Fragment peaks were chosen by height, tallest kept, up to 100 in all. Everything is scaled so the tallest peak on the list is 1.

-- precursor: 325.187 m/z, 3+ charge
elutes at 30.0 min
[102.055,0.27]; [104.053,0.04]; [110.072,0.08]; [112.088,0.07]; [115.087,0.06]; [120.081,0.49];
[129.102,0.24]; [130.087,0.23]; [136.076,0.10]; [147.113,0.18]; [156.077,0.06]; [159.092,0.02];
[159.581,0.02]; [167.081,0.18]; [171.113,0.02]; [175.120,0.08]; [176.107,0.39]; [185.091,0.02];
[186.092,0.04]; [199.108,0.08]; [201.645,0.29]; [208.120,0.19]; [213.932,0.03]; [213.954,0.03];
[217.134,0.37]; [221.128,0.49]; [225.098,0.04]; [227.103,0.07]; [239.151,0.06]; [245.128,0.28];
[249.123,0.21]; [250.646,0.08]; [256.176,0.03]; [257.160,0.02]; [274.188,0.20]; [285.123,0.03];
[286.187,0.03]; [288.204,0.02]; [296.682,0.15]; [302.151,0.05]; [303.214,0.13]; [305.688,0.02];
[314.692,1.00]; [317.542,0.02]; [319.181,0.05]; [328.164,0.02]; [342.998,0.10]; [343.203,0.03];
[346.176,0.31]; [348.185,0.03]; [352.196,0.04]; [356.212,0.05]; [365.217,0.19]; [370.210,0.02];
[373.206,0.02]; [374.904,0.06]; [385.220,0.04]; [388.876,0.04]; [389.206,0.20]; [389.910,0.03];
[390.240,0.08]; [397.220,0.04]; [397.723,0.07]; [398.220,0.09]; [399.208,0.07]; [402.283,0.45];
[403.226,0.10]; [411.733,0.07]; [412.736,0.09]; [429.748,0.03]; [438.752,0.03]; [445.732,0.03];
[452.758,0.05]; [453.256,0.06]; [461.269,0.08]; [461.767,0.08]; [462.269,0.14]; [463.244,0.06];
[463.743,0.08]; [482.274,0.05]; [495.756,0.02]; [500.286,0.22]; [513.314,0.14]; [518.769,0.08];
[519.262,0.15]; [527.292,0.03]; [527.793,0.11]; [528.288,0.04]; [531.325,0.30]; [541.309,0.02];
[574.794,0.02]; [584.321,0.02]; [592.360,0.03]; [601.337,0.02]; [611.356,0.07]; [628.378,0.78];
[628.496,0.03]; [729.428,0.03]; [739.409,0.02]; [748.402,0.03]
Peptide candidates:
  PFTPEVRK, 0.99
Chemical formula: C45H72N12O12
Calculated mass: 972.5393 Da
Intensity explained: 61%
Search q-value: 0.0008
Protein match: Microtubule-associated protein 1A (Map1a, Q9QYR6)
Position in protein: 466-473
Protein's organism: Mus musculus
Peak labels: {"147.11": "y(1)", "303.21": "y(2)", "402.28": "y(3)", "201.65": "y(3) 2+", "531.33": "y(4)", "628.38": "y(5)", "314.69": "y(5) 2+", "729.43": "y(6)", "365.22": "y(6) 2+", "438.75": "y(7) 2+", "245.13": "b(2)", "346.18": "b(3)", "129.10": "y(1)-H2O", "130.09": "y(1)-NH3", "286.19": "y(2)-NH3", "513.31": "y(4)-H2O", "257.16": "y(4)-H2O 2+", "611.36": "y(5)-NH3", "305.69": "y(5)-H2O 2+", "356.21": "y(6)-H2O 2+", "429.75": "y(7)-H2O 2+", "328.16": "b(3)-H2O", "217.13": "a(2)", "319.18": "p-H2O 3+", "171.11": "internal-TP-CO", "199.11": "internal-TP", "221.13": "internal-FT-CO", "227.10": "internal-PE", "249.12": "internal-FT", "256.18": "internal-VR", "385.22": "internal-EVR", "482.27": "internal-PEVR", "102.06": "E immonium", "112.09": "R-NH3 immonium", "120.08": "F immonium"}

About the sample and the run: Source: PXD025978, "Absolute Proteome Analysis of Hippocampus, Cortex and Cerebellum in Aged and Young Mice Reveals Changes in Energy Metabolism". Species of origin: Mus musculus. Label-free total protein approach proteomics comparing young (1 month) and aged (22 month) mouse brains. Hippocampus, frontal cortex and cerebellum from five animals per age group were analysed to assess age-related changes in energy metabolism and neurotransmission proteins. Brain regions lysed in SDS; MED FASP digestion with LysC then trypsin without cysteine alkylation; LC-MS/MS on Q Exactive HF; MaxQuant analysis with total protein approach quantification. Sample details: strain: C57BL/10J; extract: SDS lysate, MED FASP LysC and trypsin digest. The proteins underwent trypsin digestion. Fragmentation: HCD; instrument: Q Exactive HF.